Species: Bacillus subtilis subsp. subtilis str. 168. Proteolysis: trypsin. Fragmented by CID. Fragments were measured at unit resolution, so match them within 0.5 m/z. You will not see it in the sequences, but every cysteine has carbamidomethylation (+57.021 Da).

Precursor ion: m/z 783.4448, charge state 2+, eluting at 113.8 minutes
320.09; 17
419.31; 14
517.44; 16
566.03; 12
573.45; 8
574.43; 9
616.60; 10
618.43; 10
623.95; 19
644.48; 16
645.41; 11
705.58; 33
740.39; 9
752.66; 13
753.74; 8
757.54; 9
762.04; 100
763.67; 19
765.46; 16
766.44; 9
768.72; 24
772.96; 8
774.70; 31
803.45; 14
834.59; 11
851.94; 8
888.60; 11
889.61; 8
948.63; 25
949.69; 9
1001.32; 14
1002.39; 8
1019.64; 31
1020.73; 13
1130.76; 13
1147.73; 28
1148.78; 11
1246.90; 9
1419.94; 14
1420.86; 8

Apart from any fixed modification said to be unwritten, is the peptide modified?
Yes, carbamylation on the N-terminus.

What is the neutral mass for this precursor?
(m/z − 1.00728) × 2 = 1564.875 Da.

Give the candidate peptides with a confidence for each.
[Carbamyl]-LYVQANAFVRTLK - high, 90%

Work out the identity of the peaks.
517.44 [y4] | 616.60 [y5 +V] | 763.67 [y6 +F] | 834.59 [y7 +A] | 948.63 [y8 +N] | 1019.64 [y9 +A] | 1147.73 [y10 +Q] | 574.43 [y10²⁺] | 1246.90 [y11 +V] | 623.95 [y11²⁺] | 705.58 [y12²⁺ +Y] | 320.09 [b2 +[Carbamyl]-LY] | 419.31 [b3 +V] | 618.43 [b5 +QA] | 803.45 [b7 +NA] | 1419.94 [b12] | 1130.76 [y10-NH3] | 774.70 [precursor-H2O²⁺] | 949.69 [y8 13C] | 1020.73 [y9 13C] | 1148.78 [y10 13C] | 1420.86 [b12 13C]